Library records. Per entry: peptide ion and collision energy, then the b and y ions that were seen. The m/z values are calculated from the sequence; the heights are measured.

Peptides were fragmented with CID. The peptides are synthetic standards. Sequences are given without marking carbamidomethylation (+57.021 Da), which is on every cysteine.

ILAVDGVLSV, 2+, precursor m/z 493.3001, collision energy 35
205.118; 63 <y2>,
227.175; 13 <b2>,
298.213; 9 <b3>,
318.202; 46 <y3>,
397.281; 76 <b4>,
417.271; 8 <y4>,
474.292; 30 <y5>,
512.308; 13 <b5>,
569.329; 5 <b6>,
589.319; 40 <y6>,
668.398; 64 <b7>,
688.388; 6 <y7>,
759.425; 26 <y8>,
781.482; 100 <b8>,
868.514; 59 <b9>,
872.509; 9 <y9>

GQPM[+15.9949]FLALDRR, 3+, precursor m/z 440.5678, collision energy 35
166.114; 1 <y2++>,
175.119; 1 <y1>,
186.087; 11 <b2>,
280.169; 1 <y4++>,
283.140; 1 <b3>,
315.688; 1 <y5++>,
331.220; 1 <y2>,
372.230; 1 <y6++>,
445.764; 1 <y7++>,
446.247; 1 <y3>,
519.282; 1 <y8++>,
559.331; 1 <y4>,
567.808; 100 <y9++>,
573.292; 1 <b10++>,
577.244; 1 <b5>,
630.368; 1 <y5>,
631.837; 1 <y10++>,
690.328; 1 <b6>,
761.365; 1 <b7>,
989.476; 1 <b9>

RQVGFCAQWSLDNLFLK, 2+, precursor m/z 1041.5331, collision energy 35
384.235; 5 <b3>,
407.265; 19 <y3>,
441.257; 4 <b4>,
474.229; 1 <b8++>,
475.271; 1 <y8++>,
520.349; 8 <y4>,
567.269; 3 <b9++>,
568.311; 2 <y9++>,
588.325; 14 <b5>,
610.785; 3 <b10++>,
632.340; 1 <y10++>,
634.392; 62 <y5>,
667.327; 3 <b11++>,
724.841; 4 <b12++>,
748.356; 11 <b6>,
749.419; 20 <y6>,
781.862; 19 <b13++>,
819.393; 20 <b7>,
821.408; 8 <y13++>,
862.503; 12 <y7>,
899.453; 7 <y15++>,
947.452; 52 <b8>,
949.535; 31 <y8>,
963.483; 3 <y16++>,
968.480; 10 <b16++>,
1133.531; 52 <b9>,
1135.615; 27 <y9>,
1220.563; 19 <b10>,
1263.673; 4 <y10>,
1333.647; 28 <b11>,
1334.710; 27 <y11>,
1448.674; 100 <b12>,
1494.741; 5 <y12>,
1562.717; 13 <b13>,
1641.809; 2 <y13>,
1675.801; 25 <b14>,
1698.831; 4 <y14>,
1797.899; 2 <y15>,
1822.869; 20 <b15>,
1925.958; 1 <y16>,
1935.953; 9 <b16>

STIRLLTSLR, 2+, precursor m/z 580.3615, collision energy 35
175.119; 19 <y1>,
189.087; 2 <b2>,
286.182; 1 <b5++>,
288.203; 8 <y2>,
295.187; 1 <y5++>,
302.171; 2 <b3>,
375.235; 14 <y3>,
393.248; 1 <b7++>,
429.780; 8 <y7++>,
436.764; 2 <b8++>,
458.272; 24 <b4>,
476.283; 34 <y4>,
486.322; 8 <y8++>,
493.306; 2 <b9++>,
536.846; 6 <y9++>,
571.356; 100 <b5>,
589.367; 32 <y5>,
684.440; 22 <b6>,
702.451; 59 <y6>,
785.488; 14 <b7>,
858.552; 1 <y7>,
872.520; 19 <b8>,
971.636; 1 <y8>,
985.604; 38 <b9>

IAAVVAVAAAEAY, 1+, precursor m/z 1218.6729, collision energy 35
453.198; 1 <y4>,
454.302; 1 <b5>,
524.235; 1 <y5>,
525.340; 2 <b6>,
595.272; 1 <y6>,
624.408; 3 <b7>,
694.341; 1 <y7>,
695.445; 7 <b8>,
765.378; 1 <y8>,
766.482; 17 <b9>,
837.519; 22 <b10>,
864.446; 1 <y9>,
963.515; 1 <y10>,
966.562; 61 <b11>,
1037.599; 100 <b12>,
1105.589; 1 <y12>

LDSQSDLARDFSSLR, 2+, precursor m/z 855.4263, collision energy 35
288.203; 1 <y2>,
316.150; 1 <b3>,
375.235; 1 <y3>,
444.209; 1 <b4>,
462.267; 1 <y4>,
476.254; 1 <y8++>,
531.241; 1 <b5>,
532.796; 22 <y9++>,
551.262; 1 <b10++>,
590.309; 1 <y10++>,
609.336; 18 <y5>,
624.796; 1 <b11++>,
633.826; 1 <y11++>,
646.268; 1 <b6>,
668.312; 1 <b12++>,
697.855; 1 <y12++>,
711.828; 1 <b13++>,
724.362; 4 <y6>,
741.371; 100 <y13++>,
759.352; 1 <b7>,
768.370; 1 <b14++>,
798.884; 1 <y14++>,
830.389; 1 <b8>,
880.464; 1 <y7>,
951.501; 1 <y8>,
986.490; 1 <b9>,
1064.585; 2 <y9>,
1101.517; 13 <b10>,
1179.612; 1 <y10>,
1248.585; 1 <b11>,
1266.644; 1 <y11>,
1335.618; 1 <b12>,
1394.702; 1 <y12>,
1422.650; 1 <b13>,
1481.734; 1 <y13>,
1535.734; 2 <b14>

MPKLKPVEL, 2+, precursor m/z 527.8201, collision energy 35
229.101; 5 <b2>,
235.643; 1 <b4++>,
261.145; 3 <y2>,
293.184; 1 <y5++>,
348.217; 3 <b6++>,
349.726; 1 <y6++>,
357.195; 7 <b3>,
360.213; 1 <y3>,
397.751; 6 <b7++>,
413.773; 82 <y7++>,
457.266; 19 <y4>,
462.273; 100 <b8++>,
462.300; 100 <y8++>,
470.280; 14 <b4>,
585.361; 13 <y5>,
598.375; 9 <b5>,
695.427; 8 <b6>,
698.445; 23 <y6>,
794.496; 15 <b7>,
826.540; 18 <y7>,
923.538; 20 <b8>,
923.592; 20 <y8>

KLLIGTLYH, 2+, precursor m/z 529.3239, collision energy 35
156.077; 23 <y1>,
242.186; 14 <b2>,
267.140; 1 <y4++>,
319.140; 22 <y2>,
352.192; 1 <y6++>,
355.270; 20 <b3>,
370.257; 1 <b7++>,
408.734; 1 <y7++>,
432.224; 11 <y3>,
465.276; 3 <y8++>,
468.354; 50 <b4>,
533.272; 1 <y4>,
590.293; 90 <y5>,
626.424; 6 <b6>,
703.377; 66 <y6>,
739.508; 15 <b7>,
816.461; 100 <y7>,
902.571; 81 <b8>,
929.545; 69 <y8>

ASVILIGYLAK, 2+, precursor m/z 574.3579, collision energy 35
218.150; 8 <y2>,
258.145; 7 <b3>,
276.163; 1 <y5++>,
331.234; 11 <y3>,
371.229; 23 <b4>,
389.247; 1 <y7++>,
445.789; 1 <y8++>,
484.313; 40 <b5>,
494.297; 53 <y4>,
495.323; 21 <y9++>,
538.839; 1 <y10++>,
551.319; 100 <y5>,
597.397; 43 <b6>,
654.419; 35 <b7>,
664.403; 73 <y6>,
777.487; 58 <y7>,
817.482; 10 <b8>,
890.571; 37 <y8>,
930.566; 16 <b9>,
989.639; 9 <y9>,
1001.603; 18 <b10>,
1076.671; 1 <y10>